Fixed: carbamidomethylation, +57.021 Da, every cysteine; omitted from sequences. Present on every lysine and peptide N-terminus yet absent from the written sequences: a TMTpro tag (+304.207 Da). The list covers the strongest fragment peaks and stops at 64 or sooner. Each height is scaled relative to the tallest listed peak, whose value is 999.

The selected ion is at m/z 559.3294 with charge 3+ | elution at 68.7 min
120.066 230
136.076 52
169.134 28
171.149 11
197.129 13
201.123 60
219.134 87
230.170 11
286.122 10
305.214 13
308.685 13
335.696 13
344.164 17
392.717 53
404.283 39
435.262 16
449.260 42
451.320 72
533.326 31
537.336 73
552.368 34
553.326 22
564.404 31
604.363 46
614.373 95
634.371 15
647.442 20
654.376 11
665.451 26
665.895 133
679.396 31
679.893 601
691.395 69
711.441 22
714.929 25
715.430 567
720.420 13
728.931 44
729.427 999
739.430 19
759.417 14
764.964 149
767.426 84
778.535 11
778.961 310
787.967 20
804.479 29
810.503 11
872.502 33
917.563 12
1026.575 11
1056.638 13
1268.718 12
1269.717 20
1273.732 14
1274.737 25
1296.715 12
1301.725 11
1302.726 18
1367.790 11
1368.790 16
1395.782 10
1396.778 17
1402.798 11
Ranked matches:
- VETGILRPGMVVT: 99%
Mods: only the fixed ones | Elemental formula: C68[13C]7H131N17[15N]2O21S | Monoisotopic mass: 1674.9663 Da | Precursor error: +0.0 ppm | Intensity explained: 60% | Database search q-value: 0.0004 | Source protein: Elongation factor 1-alpha 2 (Eef1a2, P62631) | Protein's organism: Mus musculus | Observed mass: 1674.966 Da | Peptide ends: one end was not made by the enzyme
Labelled peaks:
mz,ion
729.427,b11++
679.893,b10++
778.961,b12++
120.066,y1+
614.373,b9++
219.134,y2+
537.336,b7++
691.395,b4+
201.123,y2-H2O+
404.283,b1+
872.502,y8+
533.326,b2+
804.479,b5+
553.326,p-H2O+++
634.371,b3+
759.417,y7+
720.420,b11-H2O++
1056.638,b7-NH3+
305.214,cleaved tag
917.563,b6+
286.122,internal-PGM

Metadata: The sample was sourced from Mus musculus. Recorded for this sample: extract: streptavidin-enriched biotinylated proteins; fraction: fraction 8. Digestion was done with trypsin. The technique used to fragment the peptides was HCD.